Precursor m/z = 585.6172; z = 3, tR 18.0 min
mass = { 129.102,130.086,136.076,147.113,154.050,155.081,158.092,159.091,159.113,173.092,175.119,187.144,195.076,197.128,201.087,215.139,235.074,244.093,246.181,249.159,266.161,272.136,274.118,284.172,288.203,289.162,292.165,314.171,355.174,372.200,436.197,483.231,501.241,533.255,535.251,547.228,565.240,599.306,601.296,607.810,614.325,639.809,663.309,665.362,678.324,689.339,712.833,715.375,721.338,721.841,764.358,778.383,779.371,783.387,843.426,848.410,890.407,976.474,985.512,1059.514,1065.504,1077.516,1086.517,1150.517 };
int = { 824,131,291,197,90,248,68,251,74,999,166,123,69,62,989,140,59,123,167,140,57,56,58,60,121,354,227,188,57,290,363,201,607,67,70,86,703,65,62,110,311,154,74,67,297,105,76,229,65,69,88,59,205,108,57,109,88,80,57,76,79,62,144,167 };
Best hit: AEIYKGADQTLEM(ox)GGR, probability 99%
Chemical formula: C73H119N21O27S
Theoretical neutral mass: 1753.8305 Da
Precursor error: -0.4 ppm
Share of listed intensity explained: 70%
Cleavages seen: 11 of 15
Source protein: Major outer membrane protein OmpU (ompU, B6END2)
Position in protein: 22-37
Precursor neutral mass: 1753.830 Da
Peak annotations: 175.119 (y1), 289.162 (y3), 436.197 (y4), 565.240 (y5), 678.324 (y6), 779.371 (y7), 1150.517 (y11), 639.809 (y12++), 721.338 (y13++), 201.087 (b2), 314.171 (b3), 848.410 (b8), 976.474 (b9), 1077.516 (b10), 158.092 (y1-NH3), 272.136 (y3-NH3), 372.200 (y4-CH4SO), 501.241 (y5-CH4SO), 547.228 (y5-H2O), 274.118 (y5-H2O++), 614.325 (y6-CH4SO), 843.426 (y8-CH4SO), 890.407 (y8-NH3), 1086.517 (y11-CH4SO), 607.810 (y12-CH4SO++), 689.339 (y13-CH4SO++), 712.833 (y13-NH3++), 715.375 (b7-H2O), 1059.514 (b10-H2O), 173.092 (a2), 187.144 (int. TL-CO), 197.128 (int. TL-H2O), 215.139 (int. TL), 244.093 (int. DQ), 292.165 (int. YK), 136.076 (imm. Y), 721.841 (y13++ M+1)

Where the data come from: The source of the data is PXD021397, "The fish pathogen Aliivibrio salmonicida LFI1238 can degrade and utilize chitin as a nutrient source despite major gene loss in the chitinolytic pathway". Taxonomy: Aliivibrio salmonicida LFI1238. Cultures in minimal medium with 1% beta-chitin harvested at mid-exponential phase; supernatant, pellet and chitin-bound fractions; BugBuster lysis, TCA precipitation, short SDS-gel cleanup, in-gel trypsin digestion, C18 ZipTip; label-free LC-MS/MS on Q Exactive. The digestion used trypsin. Fragmentation by HCD; spectra measured on Q Exactive.